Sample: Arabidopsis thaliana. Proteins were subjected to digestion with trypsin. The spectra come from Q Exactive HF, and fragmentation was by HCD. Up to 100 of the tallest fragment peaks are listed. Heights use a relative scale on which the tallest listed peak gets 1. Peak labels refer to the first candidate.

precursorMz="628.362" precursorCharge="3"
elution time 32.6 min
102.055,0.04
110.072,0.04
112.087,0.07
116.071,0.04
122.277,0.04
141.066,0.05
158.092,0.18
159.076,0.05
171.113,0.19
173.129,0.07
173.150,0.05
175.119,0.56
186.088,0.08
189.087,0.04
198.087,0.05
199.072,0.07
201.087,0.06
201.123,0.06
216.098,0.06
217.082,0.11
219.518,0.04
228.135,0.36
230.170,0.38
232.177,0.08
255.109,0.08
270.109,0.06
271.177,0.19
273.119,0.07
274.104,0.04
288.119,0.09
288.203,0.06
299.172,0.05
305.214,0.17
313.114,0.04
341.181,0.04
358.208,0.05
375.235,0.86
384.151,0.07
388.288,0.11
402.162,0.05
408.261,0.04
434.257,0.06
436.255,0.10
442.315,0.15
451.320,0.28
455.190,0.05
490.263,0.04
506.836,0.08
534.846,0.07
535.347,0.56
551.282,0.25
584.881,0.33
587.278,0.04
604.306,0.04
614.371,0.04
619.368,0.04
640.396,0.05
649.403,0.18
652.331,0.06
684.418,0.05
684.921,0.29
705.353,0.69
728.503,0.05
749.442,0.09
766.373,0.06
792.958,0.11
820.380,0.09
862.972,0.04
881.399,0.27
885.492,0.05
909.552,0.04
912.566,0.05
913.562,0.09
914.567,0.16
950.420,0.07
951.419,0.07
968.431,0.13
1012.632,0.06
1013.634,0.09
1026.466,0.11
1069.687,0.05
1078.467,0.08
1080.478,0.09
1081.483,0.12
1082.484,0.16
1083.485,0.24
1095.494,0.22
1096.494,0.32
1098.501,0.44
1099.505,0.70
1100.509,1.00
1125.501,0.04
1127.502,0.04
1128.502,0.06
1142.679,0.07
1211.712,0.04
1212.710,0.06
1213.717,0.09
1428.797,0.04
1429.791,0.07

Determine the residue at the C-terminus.
It is lysine (K).

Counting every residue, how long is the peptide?
Residues: 13.

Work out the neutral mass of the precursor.
1882.064 Da, i.e. (m/z − 1.00728) × 3.

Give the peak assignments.
y4++ (535.347); b3 (228.135); y5++ (584.881); y7++ (684.921); y1 (451.320); a4 (271.177); b2 (171.113); y6++ (649.403); tag ion (305.214); y2++ (442.315); y9++ (792.958); y8++ (749.442); int ASE (288.119); int GGA (186.088); y3++ (506.836); int GGAS (273.119); int GAS (216.098); int ASE-H2O (270.109); y12++ (885.492); y4 (1069.687); b4 (299.172); y6-H2O++ (640.396); int GAS-H2O (198.087); immonium E (102.055)

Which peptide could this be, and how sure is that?
1. IGGASEAEVGEK(+304.21)K(+304.21) - 99%